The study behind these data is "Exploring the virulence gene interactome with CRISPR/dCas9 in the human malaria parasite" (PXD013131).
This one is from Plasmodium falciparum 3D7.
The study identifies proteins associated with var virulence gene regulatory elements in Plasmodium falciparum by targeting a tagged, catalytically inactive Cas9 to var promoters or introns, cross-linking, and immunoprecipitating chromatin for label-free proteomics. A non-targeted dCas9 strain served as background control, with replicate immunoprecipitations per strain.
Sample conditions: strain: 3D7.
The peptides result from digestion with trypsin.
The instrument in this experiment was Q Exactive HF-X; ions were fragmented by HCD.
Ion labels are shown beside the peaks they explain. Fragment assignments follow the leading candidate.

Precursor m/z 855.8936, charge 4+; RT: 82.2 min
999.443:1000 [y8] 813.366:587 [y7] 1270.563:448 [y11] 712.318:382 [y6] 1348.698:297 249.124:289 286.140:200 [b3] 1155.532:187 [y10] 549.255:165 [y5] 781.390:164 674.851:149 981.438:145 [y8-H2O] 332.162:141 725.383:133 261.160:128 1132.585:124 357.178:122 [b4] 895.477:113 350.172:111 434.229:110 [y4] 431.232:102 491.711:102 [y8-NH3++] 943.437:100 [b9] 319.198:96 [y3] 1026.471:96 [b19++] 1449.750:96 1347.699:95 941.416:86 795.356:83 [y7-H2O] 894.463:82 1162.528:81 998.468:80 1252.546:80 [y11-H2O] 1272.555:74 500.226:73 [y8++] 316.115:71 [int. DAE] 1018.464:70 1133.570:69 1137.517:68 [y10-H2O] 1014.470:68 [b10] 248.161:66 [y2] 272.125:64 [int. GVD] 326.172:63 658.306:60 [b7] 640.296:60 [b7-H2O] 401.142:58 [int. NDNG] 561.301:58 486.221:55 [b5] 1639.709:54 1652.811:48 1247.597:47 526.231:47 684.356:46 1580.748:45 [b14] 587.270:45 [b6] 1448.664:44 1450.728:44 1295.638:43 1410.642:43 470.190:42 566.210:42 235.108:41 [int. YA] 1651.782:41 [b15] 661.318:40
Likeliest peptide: AVDAETAEK[+27.9949]AFKQYANDNGVDGVWTYDDATK
P(correct): 85%
PTMs: formylation on K9; Chemical formula: C149H218N38O55; Monoisotopic mass: 3419.5430 Da; Bonds covered: 19 of 30; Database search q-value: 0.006; Source protein: Immunoglobulin G-binding protein G (spg, P06654); Location: 316-346; Species: Streptococcus sp.; Neutral mass: 3419.545 Da; Order not shown by the fragments: A1-D3, E8-K9, F11-Y14, N16-G19, G22-V23, T30-K31